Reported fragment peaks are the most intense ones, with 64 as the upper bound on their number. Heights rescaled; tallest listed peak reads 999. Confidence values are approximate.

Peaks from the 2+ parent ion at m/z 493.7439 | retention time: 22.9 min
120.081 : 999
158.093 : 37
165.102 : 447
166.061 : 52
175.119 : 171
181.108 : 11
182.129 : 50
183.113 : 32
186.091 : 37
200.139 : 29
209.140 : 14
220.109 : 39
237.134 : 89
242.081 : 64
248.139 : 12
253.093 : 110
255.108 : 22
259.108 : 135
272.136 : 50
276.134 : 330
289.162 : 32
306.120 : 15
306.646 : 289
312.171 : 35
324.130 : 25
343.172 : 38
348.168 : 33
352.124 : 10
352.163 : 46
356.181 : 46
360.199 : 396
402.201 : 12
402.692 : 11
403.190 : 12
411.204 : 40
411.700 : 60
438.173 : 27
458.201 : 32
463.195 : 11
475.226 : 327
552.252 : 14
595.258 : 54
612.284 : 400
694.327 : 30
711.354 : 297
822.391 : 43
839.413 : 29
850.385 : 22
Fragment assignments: y1 +R (175.119); y2 +N (289.162); y3 +A (360.199); y4 +D (475.226); y5 +H (612.284); y5^2+ (306.646); y6 +V (711.354); y6^2+ (356.181); y7 +Q (839.413); b2 +FQ (276.134); y1-17 (158.093); y2-17 (272.136); y3-17 (343.172); y4-17 (458.201); y5-17 (595.258); y6-17 (694.327); y7-17 (822.391); y7-18^2+ (411.204); y7-17^2+ (411.700); b2-17 (259.108); a2 (248.139); internal VH-28 (209.140); internal VH (237.134); internal HD (253.093); internal HDA (324.130); internal VHD (352.163); internal HDAN (438.173); imm F (120.081)
ID: FQVHDANR
Match probability: 99%
Formula: C42H63N15O13 | Theoretical neutral mass: 985.4730 Da | Explained intensity: 81% | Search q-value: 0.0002 | Order not fixed by the main ion series: none

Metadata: Protease: trypsin. What were the spectra measured on? Q Exactive.